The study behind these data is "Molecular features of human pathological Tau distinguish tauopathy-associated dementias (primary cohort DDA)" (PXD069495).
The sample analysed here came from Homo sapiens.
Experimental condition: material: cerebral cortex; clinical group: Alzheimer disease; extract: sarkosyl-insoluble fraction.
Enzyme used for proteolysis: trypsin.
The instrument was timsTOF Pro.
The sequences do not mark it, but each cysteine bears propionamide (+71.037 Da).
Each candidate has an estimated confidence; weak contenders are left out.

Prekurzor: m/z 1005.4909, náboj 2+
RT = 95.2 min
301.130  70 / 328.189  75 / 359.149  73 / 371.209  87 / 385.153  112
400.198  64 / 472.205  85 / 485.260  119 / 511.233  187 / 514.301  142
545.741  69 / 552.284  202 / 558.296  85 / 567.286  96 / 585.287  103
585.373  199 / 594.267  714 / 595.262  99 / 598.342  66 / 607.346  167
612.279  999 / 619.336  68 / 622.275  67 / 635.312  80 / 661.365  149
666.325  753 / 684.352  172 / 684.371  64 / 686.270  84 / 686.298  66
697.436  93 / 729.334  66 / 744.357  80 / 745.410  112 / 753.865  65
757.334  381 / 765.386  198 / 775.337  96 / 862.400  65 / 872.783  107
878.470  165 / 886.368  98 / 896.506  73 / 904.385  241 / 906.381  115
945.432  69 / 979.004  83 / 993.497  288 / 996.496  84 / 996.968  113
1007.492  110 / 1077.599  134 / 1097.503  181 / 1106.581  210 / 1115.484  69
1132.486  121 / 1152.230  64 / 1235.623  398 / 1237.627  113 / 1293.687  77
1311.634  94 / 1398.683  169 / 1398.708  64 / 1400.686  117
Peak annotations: y(5) (765.386) | y(6) (878.470) | y(8) (1106.581) | y(9) (1235.623) | b(6) (775.337) | b(7) (904.385) | b(9) (1132.486) | b(6)-H2O (757.334) | b(7)-H2O (886.368) | precursor-NH3 2+ (996.968)
Putative IDs:
1. TECDVREVELM(ox)RCLR - 90%
Elemental formula: C80H140N26O28S3 | Explained intensity: 21% | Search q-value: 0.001 | Protein: Coronin-7 (CORO7, P57737) | Protein positions: 788-802 | Organism: Homo sapiens | Residues the ladder does not order: T1-R6, V8-E9, M11-R15